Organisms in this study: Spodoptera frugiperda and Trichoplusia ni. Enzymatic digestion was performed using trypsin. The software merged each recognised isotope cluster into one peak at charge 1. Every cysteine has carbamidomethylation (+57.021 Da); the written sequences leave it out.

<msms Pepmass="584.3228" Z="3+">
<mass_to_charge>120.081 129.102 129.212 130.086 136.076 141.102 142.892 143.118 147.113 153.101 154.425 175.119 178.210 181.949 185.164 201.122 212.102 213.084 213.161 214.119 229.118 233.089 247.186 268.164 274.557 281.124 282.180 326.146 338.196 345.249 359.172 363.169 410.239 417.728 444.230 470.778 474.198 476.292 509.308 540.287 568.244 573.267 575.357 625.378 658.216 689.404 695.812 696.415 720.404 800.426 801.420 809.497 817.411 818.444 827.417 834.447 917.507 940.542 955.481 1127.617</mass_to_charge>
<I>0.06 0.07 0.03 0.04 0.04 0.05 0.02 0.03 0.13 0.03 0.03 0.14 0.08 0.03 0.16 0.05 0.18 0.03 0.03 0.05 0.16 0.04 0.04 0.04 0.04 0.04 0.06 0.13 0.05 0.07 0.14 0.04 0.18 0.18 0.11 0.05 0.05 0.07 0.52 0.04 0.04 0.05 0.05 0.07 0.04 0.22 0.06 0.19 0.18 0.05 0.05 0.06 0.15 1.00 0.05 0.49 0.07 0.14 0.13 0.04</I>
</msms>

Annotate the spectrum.
129.10 (y1-18); 130.09 (y1-17); 147.11 (y1); 201.12 (VE-28 internal); 212.10 (PN internal); 214.12 (NV internal); 229.12 (VE internal); 268.16 (b3); 282.18 (PAL internal); 326.15 (PNN internal); 345.25 (y3); 410.24 (PALQ internal); 444.23 (NVMV internal); 474.20 (ENVM internal); 476.29 (y4); 509.31 (b5); 575.36 (y5); 689.40 (y6); 720.40 (b7); 800.43 (y7-18); 801.42 (y7-17); 817.41 (b8-17); 818.44 (y7); 834.45 (b8); 917.51 (y8)

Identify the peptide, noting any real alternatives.
VPALQPNNVENVMVVK
Estimated probability: 0.99

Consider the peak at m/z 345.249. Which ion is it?
m/z 345.249 represents y3, namely the last 3 residues (VVK), charge 1+.

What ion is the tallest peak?
That peak, m/z 818.444, is y7: the last 7 residues (ENVMVVK), charge 1+.

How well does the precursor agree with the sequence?
The calculated m/z comes out at 584.3222, for an error of +1.0 ppm.